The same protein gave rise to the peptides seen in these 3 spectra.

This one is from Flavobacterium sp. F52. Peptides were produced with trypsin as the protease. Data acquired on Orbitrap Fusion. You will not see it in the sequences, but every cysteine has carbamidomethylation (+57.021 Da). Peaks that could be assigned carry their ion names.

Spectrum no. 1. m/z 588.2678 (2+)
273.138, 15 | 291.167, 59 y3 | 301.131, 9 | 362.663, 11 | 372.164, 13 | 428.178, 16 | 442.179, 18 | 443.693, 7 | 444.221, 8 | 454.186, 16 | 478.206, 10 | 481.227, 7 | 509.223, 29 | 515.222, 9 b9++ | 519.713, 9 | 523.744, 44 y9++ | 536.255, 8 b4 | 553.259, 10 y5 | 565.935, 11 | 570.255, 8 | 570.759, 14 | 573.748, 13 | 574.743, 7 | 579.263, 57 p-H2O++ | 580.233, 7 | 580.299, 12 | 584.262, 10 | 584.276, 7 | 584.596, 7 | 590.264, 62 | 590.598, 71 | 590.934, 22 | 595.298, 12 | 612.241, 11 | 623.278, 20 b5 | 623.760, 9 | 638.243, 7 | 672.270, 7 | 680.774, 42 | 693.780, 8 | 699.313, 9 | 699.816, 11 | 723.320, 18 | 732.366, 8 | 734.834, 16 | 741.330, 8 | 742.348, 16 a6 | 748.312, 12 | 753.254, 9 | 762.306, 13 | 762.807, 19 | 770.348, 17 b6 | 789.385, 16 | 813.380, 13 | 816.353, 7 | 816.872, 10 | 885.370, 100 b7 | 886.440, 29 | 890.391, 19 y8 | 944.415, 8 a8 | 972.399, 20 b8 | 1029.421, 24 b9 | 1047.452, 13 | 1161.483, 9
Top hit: ERYSSFDSGK
Est. probability: 99%

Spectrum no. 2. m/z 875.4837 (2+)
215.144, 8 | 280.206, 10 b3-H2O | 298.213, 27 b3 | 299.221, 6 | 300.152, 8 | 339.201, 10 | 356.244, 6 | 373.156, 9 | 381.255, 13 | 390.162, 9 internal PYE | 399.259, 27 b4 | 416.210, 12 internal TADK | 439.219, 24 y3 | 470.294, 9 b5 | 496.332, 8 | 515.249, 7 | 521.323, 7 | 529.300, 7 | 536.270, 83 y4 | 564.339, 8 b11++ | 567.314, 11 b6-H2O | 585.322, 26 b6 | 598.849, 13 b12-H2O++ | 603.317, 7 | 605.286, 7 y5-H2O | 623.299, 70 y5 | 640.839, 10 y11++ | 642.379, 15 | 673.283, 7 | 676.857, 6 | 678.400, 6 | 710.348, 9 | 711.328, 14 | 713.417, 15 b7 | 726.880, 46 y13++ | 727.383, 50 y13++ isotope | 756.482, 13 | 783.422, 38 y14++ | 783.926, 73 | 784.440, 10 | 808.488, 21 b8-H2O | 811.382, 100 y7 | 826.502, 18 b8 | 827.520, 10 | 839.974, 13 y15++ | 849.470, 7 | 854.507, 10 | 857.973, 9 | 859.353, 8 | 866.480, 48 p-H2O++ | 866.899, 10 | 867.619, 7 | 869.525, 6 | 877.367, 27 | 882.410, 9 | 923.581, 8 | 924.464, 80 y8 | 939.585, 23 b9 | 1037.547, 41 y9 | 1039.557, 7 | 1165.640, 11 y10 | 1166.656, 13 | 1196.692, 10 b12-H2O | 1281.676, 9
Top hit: ALLTADKIITSSPYEK
Est. probability: 99%

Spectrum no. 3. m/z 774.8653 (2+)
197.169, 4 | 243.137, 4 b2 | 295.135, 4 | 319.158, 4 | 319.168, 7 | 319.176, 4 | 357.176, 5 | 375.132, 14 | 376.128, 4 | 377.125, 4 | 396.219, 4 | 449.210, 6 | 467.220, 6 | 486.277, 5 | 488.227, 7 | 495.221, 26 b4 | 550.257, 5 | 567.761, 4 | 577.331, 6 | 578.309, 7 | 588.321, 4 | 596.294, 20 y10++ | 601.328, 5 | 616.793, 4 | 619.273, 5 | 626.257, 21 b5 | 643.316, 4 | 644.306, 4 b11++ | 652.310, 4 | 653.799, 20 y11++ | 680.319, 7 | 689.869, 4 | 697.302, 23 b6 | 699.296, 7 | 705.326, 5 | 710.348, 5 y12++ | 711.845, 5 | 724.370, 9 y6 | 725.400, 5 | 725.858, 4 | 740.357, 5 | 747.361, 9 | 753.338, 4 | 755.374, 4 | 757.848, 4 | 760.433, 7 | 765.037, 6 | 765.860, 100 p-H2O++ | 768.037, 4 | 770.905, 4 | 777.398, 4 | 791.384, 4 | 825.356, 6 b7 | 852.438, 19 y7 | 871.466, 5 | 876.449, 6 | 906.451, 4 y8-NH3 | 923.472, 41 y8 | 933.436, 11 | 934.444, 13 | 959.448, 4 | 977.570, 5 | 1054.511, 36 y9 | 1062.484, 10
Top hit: ELDHMAQFLAMSR
Est. probability: 99%

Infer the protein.
Xylose isomerase (xylA, A0A444VT62, Flavobacterium anhuiense).

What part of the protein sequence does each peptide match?
ELDHMAQFLAMSR (210-222), ALLTADKIITSSPYEK (371-386), ERYSSFDSGK (390-399).

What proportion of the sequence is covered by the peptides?
39 of the 441 residues, or 9%.